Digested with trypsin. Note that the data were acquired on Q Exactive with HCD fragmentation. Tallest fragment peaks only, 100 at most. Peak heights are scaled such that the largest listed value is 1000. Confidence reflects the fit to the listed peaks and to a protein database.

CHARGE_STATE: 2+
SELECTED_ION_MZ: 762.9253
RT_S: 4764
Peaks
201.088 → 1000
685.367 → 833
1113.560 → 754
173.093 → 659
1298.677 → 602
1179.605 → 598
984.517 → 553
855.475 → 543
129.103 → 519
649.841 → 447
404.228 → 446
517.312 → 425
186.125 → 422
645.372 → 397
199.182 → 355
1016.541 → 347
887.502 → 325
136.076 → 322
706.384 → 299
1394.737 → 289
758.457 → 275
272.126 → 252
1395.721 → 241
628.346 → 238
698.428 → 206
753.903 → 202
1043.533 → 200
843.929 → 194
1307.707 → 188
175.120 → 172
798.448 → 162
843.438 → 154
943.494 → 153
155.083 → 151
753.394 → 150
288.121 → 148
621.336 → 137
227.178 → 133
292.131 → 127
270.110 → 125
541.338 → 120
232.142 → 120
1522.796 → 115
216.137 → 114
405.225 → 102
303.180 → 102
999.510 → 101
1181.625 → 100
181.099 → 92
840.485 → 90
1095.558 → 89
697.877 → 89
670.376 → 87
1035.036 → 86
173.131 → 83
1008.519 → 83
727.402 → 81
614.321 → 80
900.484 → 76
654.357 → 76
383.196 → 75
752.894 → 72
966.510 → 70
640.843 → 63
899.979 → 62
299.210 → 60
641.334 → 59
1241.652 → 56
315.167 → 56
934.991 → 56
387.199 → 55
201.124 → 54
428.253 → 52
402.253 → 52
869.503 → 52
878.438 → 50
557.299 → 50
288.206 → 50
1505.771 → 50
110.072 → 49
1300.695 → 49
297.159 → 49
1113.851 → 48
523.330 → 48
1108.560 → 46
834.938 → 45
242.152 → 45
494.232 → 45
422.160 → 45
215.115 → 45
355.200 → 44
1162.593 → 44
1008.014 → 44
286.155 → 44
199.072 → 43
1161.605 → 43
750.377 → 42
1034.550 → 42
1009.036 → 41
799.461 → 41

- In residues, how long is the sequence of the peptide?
  The peptide has 14 residues.

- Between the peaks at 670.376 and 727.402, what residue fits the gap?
  Measured gap 57.026 versus residue mass 57.021: a match to glycine (G).

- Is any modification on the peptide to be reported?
  No reportable modification.

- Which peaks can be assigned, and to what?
  - 175.120: y1 +R
- 288.206: y2 +L
- 402.253: y3 +N
- 628.346: y5 +PE
- 685.367: y6 +G
- 798.448: y7 +I
- 855.475: y8 +G
- 984.517: y9 +E
- 1113.560: y10 +E
- 1241.652: y11 +K
- 621.336: y11(2+)
- 1298.677: y12 +G
- 649.841: y12(2+)
- 706.384: y13(2+) +I
- 227.178: b2 +II
- 541.338: b5 +GKE
- 670.376: b6 +E
- 727.402: b7 +G
- 840.485: b8 +I
- 966.510: y9-H2O
- 1095.558: y10-H2O
- 640.843: y12-H2O(2+)
- 641.334: y12-NH3(2+)
- 1394.737: y13-NH3
- 697.877: y13-NH3(2+)
- 523.330: b5-H2O
- 355.200: b7-H2O(2+)
- 199.182: a2
- 297.159: int GKE-H2O
- 299.210: int IGK
- 315.167: int GKE
- 428.253: int IGKE

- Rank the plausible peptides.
  IIGKEEGIGPENLR
Estimated probability: 0.99

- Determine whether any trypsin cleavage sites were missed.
  1; cleavage was missed after K4.

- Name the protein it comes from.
  Acetyl-CoA carboxylase 1 (ACACA, Q13085), residues 1785 to 1798.

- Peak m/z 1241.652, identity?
  The identity of the m/z 1241.652 peak is y11: the last 11 residues (KEEGIGPENLR), charge 1+.